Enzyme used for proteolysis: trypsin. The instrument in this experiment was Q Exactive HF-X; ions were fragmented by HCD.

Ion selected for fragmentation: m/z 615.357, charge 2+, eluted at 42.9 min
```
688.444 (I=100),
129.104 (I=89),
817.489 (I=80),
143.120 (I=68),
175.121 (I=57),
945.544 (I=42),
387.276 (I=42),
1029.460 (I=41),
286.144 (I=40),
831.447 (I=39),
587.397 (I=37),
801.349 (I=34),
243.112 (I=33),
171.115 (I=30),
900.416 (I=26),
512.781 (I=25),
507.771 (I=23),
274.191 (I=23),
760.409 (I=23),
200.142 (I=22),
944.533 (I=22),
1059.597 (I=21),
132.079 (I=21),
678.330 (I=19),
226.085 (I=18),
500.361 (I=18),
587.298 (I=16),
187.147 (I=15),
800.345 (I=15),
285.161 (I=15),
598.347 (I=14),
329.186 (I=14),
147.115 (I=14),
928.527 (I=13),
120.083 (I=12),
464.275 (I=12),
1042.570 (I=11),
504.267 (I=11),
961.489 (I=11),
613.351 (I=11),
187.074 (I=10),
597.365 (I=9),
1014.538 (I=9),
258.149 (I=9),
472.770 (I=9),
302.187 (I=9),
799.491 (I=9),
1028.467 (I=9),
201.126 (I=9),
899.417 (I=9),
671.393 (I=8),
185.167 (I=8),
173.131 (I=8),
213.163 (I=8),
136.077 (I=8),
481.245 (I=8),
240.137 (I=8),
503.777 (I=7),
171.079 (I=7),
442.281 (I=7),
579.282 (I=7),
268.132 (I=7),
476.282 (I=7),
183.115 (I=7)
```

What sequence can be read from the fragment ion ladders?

The precursor at m/z 615.357, charge 2+, has a neutral mass of 1228.699 Da.

From the C-terminus, the y series, with water plus one proton (19.018) as its origin:
y1 175.121: +156.103 = R
y2 274.191: +99.070 = V
y3 387.276: +113.085 = L/I
y4 500.361: +113.085 = L/I
y5 587.397: +87.036 = S
y6 688.444: +101.047 = T
y7 817.489: +129.045 = E
y8 945.544: +128.055 = Q
y9 1059.597: +114.053 = N
From the final y ion to the full peptide (MH+): 170.11 = tentatively A + V, or G + L/I, order unknown

b series, N-terminal end first, starting from the mass of a proton (1.007):
b2 171.115: +170.108 = tentatively A + V, or G + L/I, order unknown
b3 285.161: +114.046 = N

The steps fix (170.108 Da)NQETSLLVR, where a mass stands for residues that they leave open. L is written for L/I.

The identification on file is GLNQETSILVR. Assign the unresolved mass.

Gap 170.108 -> GL (170.106)
Calculated mass 1228.678 Da; observed 1228.699 Da.

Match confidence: 99%
Peaks accounted for: 143.120 a2, 171.115 b2, 173.131 SI-CO internal, 175.121 y1, 183.115 SI-H2O internal, 185.167 LV-CO internal, 201.126 SI internal, 213.163 LV internal, 243.112 NQ internal, 268.132 b3-NH3, 274.191 y2, 285.161 b3, 387.276 y3, 464.275 y8-H2O^2, 500.361 y4, 587.397 y5, 688.444 y6, 817.489 y7, 928.527 y8-NH3, 945.544 y8, 1042.570 y9-NH3, 1059.597 y9